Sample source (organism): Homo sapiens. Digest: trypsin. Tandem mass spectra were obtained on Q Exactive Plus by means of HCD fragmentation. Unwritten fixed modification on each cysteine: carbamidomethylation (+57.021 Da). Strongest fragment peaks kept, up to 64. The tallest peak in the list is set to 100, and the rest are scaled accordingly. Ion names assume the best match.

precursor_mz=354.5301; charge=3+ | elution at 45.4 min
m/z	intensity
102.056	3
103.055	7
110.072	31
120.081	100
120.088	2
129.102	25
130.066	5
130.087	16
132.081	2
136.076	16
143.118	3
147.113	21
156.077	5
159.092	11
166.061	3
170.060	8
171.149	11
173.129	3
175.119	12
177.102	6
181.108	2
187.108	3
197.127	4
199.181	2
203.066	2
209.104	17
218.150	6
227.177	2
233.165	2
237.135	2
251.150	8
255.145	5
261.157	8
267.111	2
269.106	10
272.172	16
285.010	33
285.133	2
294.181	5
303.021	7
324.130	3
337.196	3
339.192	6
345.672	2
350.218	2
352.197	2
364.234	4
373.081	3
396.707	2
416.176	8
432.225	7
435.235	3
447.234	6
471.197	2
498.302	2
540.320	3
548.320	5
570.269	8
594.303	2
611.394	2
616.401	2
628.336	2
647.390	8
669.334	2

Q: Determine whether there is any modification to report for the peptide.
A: No modification to report.

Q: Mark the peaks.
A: {"y1 +K": 147.113, "y2 +F": 294.181, "y3(2+) +V": 197.127, "y4 +F": 540.320, "y5(2+) +H": 339.192, "y6(2+) +D": 396.707, "y7(2+) +A": 432.225, "b6": 669.334, "y1-H2O": 129.102, "y1-NH3": 130.087, "a2": 171.149, "int. HF": 285.133, "int. ADH": 324.130, "int. ADHF": 471.197, "imm H": 110.072, "imm F": 120.081}

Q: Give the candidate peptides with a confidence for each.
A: VVADHFVFK
Match probability: 0.99
Likely also present: FMHVLYPR, 3+, precursor 354.86. Ions: y1 175.119, y2 272.172, b3 416.176, y3 435.235, y4 548.320, y5 647.390